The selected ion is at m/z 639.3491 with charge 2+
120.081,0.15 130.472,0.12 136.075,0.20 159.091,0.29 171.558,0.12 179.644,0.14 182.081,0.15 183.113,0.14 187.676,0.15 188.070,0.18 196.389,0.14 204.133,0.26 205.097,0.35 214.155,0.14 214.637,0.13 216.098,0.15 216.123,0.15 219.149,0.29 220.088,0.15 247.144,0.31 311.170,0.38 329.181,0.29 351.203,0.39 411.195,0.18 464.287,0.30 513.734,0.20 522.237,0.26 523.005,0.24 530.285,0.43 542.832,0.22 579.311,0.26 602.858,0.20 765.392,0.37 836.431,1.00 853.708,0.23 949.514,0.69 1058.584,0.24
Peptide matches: {"LSQIAWDLFGK": "99%"}
Elemental formula: C61H92N14O16; Calculated monoisotopic mass: 1276.6816 Da; Error: +1.6 ppm; Share of listed intensity explained: 57%; Bonds covered: 7 of 10; Protein: Transglutaminase (THSYN_22155, A0A2K8UD64); Residues whose order the peaks leave open: L1-Q3, G10-K11
Fragment ions:
836.431	y(7)
949.514	y(8)
530.285	y(9)-18^2
351.203	y(3)
311.170	b(3)-18
765.392	y(6)
205.097	internal FG
464.287	y(4)
159.091	imm. W
329.181	b(3)
204.133	y(2)
579.311	y(5)
120.081	imm. F
216.098	internal SQ
183.113	b(2)-18

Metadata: The biological source of the sample is Candidatus Thiodictyon syntrophicum str. Cad16. Experimental condition: strain: Cad16T; genome: GCA_002813775.1; material: cells from in situ dialysis bag culture; medium: autotrophic Pfennig's medium II; setting: Lake Cadagno chemocline, in situ. The enzyme used for digestion was trypsin. Acquisition details: instrument Q Exactive, fragmentation HCD.